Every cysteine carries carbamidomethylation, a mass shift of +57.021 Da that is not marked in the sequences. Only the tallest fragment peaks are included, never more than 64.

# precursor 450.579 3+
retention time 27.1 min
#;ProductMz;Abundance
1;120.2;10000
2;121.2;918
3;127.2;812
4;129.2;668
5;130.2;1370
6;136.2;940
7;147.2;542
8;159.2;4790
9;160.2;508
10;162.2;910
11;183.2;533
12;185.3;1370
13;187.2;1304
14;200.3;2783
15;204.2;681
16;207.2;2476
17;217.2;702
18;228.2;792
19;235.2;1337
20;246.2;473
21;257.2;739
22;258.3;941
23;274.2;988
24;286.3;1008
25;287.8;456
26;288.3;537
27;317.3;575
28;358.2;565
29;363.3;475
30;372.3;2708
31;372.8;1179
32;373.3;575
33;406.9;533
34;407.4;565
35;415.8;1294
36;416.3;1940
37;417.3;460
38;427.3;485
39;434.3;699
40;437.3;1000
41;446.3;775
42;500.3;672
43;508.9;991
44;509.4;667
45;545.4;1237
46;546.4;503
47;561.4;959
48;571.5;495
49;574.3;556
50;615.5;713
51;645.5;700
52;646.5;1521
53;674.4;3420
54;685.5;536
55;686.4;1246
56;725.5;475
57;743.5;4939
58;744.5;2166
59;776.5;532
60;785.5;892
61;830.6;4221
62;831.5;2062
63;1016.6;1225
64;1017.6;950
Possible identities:
  FSVWSPTEIRK, 99%
Mods: none | Calculated mass: 1348.7139 Da | Bond coverage: 8 of 10 | Source protein: Multifunctional fusion protein (rpo1C, A9A460) | Taxon: Nitrosopumilus maritimus | Stretches of unproven order: F1-S2, I9-R10
Ion assignments: 120.2 = imm. F | 129.2 = y1-H2O | 130.2 = y1-NH3 | 147.2 = y1 | 159.2 = imm. W | 207.2 = a2 | 217.2 = b2-H2O | 235.2 = b2 | 286.3 = y2-NH3 | 363.3 = y6-H2O++ | 372.3 = y6++ | 406.9 = y7-H2O++ | 415.8 = y7++ | 416.3 = y3 | 417.3 = y3 iso1 | 508.9 = y8++ | 545.4 = y4 | 546.4 = y4 iso1 | 646.5 = y5 | 686.4 = b6-H2O | 725.5 = y6-H2O | 743.5 = y6 | 744.5 = y6 iso1 | 830.6 = y7 | 831.5 = y7 iso1 | 1016.6 = y8 | 1017.6 = y8 iso1

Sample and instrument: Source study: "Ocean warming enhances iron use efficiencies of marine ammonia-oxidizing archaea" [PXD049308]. The sample derives from Nitrosopumilus maritimus SCM1. Sample details: strain: SCM1; material: whole cells; medium: trace metal clean medium with 1 mM ammonia. Enzyme used for proteolysis: trypsin. Instrument | Orbitrap Fusion. MS2 resolution: low (0.5 m/z tolerance).